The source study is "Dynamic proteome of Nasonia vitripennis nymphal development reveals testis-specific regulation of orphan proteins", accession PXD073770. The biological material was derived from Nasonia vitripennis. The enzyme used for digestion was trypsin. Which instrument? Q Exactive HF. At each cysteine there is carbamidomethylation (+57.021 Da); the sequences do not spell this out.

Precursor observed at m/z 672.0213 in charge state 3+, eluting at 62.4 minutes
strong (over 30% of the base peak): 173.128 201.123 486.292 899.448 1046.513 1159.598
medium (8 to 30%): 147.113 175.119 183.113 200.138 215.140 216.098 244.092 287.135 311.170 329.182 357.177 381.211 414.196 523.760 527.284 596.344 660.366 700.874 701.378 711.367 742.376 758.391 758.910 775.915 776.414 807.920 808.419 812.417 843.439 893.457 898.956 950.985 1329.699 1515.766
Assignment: ISQAVDAGIIFSTDSKYAK (99%)
Elemental formula: C90H144N22O30 | Calculated mass: 2013.0419 Da | Error: +0.1 ppm | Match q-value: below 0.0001 | Organism: Nasonia vitripennis | Stretches of unproven order: S15-K16
Annotated peaks: [(147.113, "y1"), (173.128, "a2"), (183.113, "b2-H2O"), (200.138, "y2-H2O"), (201.123, "b2"), (216.098, "internal SQ"), (244.092, "internal DAG"), (287.135, "internal SQA"), (311.170, "b3-H2O"), (329.182, "b3"), (357.177, "internal AVDA"), (381.211, "y3"), (414.196, "internal QAVD"), (523.760, "y9²⁺"), (596.344, "y5"), (700.874, "y13²⁺"), (701.378, "y13²⁺+i"), (711.367, "y6"), (742.376, "b8"), (758.391, "y14²⁺"), (807.920, "y15²⁺"), (808.419, "b16-H2O²⁺"), (812.417, "y7"), (843.439, "y16²⁺"), (898.956, "b17²⁺"), (899.448, "y8"), (950.985, "y18²⁺"), (1046.513, "y9"), (1159.598, "y10"), (1329.699, "y12"), (1515.766, "y14")]